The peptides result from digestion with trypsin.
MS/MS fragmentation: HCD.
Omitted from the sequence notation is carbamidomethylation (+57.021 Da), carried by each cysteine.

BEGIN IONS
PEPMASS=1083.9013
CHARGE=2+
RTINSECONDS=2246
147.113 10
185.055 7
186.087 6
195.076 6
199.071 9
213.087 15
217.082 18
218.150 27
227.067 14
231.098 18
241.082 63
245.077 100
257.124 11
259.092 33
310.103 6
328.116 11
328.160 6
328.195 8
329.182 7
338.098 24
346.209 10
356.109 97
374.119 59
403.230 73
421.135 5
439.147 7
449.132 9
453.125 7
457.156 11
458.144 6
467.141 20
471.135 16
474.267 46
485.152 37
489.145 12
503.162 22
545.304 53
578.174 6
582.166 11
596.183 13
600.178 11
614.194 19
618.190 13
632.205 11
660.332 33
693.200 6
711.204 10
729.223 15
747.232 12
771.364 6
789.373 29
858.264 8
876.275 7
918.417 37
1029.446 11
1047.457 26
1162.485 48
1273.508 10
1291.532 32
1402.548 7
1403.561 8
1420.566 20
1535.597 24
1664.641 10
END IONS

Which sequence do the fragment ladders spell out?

The precursor is at m/z 1083.9013, its charge is 2+, and its neutral mass is 2165.788 Da.

With water plus a proton (19.018) as the starting point, the y ladder from the C-terminus reads:
y1 147.113: +128.095 = K
y2 218.150: +71.037 = A
y3 346.209: +128.059 = Q
y4 403.230: +57.021 = G
y5 474.267: +71.037 = A
y6 545.304: +71.037 = A
y7 660.332: +115.028 = D
y8 789.373: +129.041 = E
y9 918.417: +129.044 = E
y10 1047.457: +129.040 = E
y11 1162.485: +115.028 = D
y12 1291.532: +129.047 = E
y13 1420.566: +129.034 = E
y14 1535.597: +115.031 = D
y15 1664.641: +129.044 = E
Last y ion to whole peptide (MH+): 502.15 = a gap (residues unknown)

With a proton (1.007) as the starting point, the b ladder from the N-terminus reads:
b2 259.092: +258.085 = maybe E + E
b3 374.119: +115.027 = D
b4 503.162: +129.043 = E
b5 632.205: +129.043 = E
b6 747.232: +115.027 = D
b7 876.275: +129.043 = E

These singly charged ions give only part of the sequence: [gap 258.085]DEEDEEDEEEDAAGQAK.

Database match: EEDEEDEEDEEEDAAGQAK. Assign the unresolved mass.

The gap of 258.085 is EE, calculated 258.085.
The peptide's calculated mass is 2165.788 Da.

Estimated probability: 0.99
Peaks accounted for: {"y1": 147.113, "internal GQ": 186.087, "internal ED-28": 217.082, "y2": 218.150, "internal ED-18": 227.067, "a2": 231.098, "b2-18": 241.082, "internal ED": 245.077, "internal AGQ": 257.124, "b2": 259.092, "internal AAGQ": 328.160, "y3-17": 329.182, "y3": 346.209, "b3-18": 356.109, "b3": 374.119, "y4": 403.230, "y5": 474.267, "b4-18": 485.152, "internal DEED": 489.145, "b4": 503.162, "y6": 545.304, "b5-18": 614.194, "b5": 632.205, "y7": 660.332, "b6-18": 729.223, "b6": 747.232, "y8-18": 771.364, "y8": 789.373, "b7-18": 858.264, "b7": 876.275, "y9": 918.417, "y10-18": 1029.446, "y10": 1047.457, "y11": 1162.485, "y12-18": 1273.508, "y12": 1291.532, "y13-18": 1402.548, "y13-18 isotope": 1403.561, "y13": 1420.566, "y14": 1535.597, "y15": 1664.641}